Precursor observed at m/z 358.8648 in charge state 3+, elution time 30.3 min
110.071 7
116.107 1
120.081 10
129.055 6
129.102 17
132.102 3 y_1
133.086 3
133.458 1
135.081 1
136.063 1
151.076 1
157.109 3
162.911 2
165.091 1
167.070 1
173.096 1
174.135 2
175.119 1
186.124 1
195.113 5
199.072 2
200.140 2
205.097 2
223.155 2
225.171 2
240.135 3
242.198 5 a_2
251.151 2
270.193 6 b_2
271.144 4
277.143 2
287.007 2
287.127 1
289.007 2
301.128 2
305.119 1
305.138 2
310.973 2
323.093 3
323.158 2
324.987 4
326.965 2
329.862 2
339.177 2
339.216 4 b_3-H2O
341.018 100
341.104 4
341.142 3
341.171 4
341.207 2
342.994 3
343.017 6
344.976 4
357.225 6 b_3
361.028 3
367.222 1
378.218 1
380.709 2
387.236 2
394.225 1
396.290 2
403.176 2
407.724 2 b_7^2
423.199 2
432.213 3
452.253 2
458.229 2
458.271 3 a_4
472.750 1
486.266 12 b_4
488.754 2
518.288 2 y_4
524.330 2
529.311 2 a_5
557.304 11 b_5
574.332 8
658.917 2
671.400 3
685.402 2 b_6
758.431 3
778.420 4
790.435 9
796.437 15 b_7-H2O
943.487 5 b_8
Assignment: RISEAKEEL
Estimated confidence: 99%
Modifications: none
Chemical formula: C45H79N13O17
Intensity explained: 21%
Backbone bonds with an ion: 7 of 8
Organism: Homo sapiens
Precursor neutral mass: 1073.573 Da

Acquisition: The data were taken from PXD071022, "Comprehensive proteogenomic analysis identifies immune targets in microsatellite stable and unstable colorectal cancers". organism=Homo sapiens. Recorded for this sample: material: primary tumor tissue (colon); clinical group: mucinous adenocarcinoma; extract: HLA class I peptides (W6/32 immunoprecipitation). Undigested sample; no protease applied. Note that the instrument was Orbitrap Ascend.